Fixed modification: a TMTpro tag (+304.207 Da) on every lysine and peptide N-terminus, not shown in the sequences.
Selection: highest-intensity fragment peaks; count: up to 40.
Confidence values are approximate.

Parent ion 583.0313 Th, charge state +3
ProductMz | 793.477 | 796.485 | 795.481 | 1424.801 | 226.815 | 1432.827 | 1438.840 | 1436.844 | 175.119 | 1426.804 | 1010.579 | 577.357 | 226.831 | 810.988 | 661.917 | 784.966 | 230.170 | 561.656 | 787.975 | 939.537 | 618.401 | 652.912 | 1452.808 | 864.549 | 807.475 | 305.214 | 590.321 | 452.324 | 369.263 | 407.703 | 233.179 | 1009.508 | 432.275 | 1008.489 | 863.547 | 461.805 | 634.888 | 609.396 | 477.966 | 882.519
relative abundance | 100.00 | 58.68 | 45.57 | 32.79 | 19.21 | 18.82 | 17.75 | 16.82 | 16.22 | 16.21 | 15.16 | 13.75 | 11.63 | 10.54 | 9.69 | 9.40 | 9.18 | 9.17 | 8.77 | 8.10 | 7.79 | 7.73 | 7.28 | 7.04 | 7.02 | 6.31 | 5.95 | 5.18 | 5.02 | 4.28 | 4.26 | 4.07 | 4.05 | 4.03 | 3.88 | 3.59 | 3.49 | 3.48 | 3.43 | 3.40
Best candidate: KAGGLTVSHLR
Reliability: 99%
Modifications: only the fixed ones; Theoretical neutral mass: 1746.0761 Da; Mass error: -2.3 ppm; Bonds covered: 7 of 10; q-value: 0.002; Neutral mass: 1746.072 Da; Residues whose order the peaks leave open: L5-V7, H9-L10
Interpreted peaks: 175.119: y1, 1010.579: y10, 577.357: parent-NH3³⁺, 661.917: b8²⁺, 939.537: y9, 618.401: b7²⁺, 652.912: b8-H2O²⁺, 807.475: y7-H2O, 305.214: whole tag, 369.263: b1²⁺, 461.805: b4²⁺, 609.396: b7-H2O²⁺, 882.519: y8

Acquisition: The enzyme used for digestion was trypsin. Data were collected on Orbitrap Fusion Lumos.